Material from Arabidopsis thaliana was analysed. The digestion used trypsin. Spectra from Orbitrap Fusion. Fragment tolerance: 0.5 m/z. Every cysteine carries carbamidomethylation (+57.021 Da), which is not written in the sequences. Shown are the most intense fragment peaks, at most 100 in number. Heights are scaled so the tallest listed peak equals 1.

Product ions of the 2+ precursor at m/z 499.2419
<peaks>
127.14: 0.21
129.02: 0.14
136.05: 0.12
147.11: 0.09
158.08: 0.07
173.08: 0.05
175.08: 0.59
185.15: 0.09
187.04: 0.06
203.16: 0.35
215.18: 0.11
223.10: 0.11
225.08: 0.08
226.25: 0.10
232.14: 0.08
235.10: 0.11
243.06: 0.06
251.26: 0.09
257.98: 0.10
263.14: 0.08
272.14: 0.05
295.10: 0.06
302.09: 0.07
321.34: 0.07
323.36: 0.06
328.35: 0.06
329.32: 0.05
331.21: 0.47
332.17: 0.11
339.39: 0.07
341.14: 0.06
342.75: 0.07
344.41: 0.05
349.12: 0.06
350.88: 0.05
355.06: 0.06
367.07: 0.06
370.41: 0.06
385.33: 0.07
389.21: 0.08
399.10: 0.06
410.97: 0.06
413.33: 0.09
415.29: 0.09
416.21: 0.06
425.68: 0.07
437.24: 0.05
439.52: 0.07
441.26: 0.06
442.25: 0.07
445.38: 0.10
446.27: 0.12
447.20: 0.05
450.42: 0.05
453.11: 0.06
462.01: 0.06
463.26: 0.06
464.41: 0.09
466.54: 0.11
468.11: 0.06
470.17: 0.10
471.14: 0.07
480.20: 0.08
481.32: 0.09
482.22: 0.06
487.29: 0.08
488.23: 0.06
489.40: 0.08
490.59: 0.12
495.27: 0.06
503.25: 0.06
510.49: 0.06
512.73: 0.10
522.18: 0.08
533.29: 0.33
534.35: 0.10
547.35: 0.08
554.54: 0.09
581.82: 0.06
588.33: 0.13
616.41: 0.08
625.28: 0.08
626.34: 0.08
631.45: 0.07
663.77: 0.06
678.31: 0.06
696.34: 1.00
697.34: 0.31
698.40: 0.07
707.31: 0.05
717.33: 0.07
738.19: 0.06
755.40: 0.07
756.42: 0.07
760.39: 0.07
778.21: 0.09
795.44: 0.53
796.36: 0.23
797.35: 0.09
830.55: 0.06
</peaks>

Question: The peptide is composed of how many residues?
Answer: 9 residues in total.

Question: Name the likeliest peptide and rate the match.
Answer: AMVYSDVGR
Probability correct: 0.99

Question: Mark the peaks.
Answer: y2 = 232.14, y3 = 331.21, y4 = 446.27, y5 = 533.29, y6 = 696.34, y7 = 795.44, b2 = 203.16, b3 = 302.09, y1-NH3 = 158.08, y6-H2O = 678.31, b2-H2O = 185.15, a2 or y1 = 175.08, imm(Y) = 136.05, y5 isotope = 534.35, y6 isotope = 697.34, y7 isotope = 796.36

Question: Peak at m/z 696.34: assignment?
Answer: Peak at m/z 696.34, assigned y6: the last 6 residues (YSDVGR), charge 1+.

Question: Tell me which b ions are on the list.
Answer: b2 and b3.

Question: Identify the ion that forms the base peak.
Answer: The m/z 696.34 peak is y6, meaning the last 6 residues (YSDVGR), charge 1+.